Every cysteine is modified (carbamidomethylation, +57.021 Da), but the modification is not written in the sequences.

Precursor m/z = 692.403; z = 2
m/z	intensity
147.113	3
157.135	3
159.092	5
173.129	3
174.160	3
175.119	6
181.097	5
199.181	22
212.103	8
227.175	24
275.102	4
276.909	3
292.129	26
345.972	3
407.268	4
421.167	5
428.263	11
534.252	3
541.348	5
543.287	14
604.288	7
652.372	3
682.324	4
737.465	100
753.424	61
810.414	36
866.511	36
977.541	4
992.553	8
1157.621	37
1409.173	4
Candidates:
* IIPVQDSIGWKK (0.90)
Elemental formula: C65H106N16O17 | Calculated mass: 1382.7922 Da | Share of listed intensity explained: 41% | Cleavages seen: 4 of 11 | Source protein: Uncharacterized protein (CELE_W05H12.4, G3MU70) | Residues: 18-29 | Taxon: Caenorhabditis elegans | Observed mass: 1382.791 Da | Residues whose order the peaks leave open: P3-S7, G9-K11
Peak identities: 147.113 y_1+; 1157.621 y_10+; 227.175 b_2+; 753.424 b_7+; 866.511 b_8+; 199.181 a_2+; 159.092 immonium W

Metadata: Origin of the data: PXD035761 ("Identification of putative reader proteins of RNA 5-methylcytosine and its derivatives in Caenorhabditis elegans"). Biological source: Caenorhabditis elegans. Experimental condition: material: whole worm lysate, RNA bait pulldown; time: gravid adult; medium: NGM plates with E. coli HB101. The proteins underwent trypsin digestion. Note that the instrument was Q Exactive. The peak lists were processed by MaxQuant, which moves fragments of known charge to their 1+ m/z.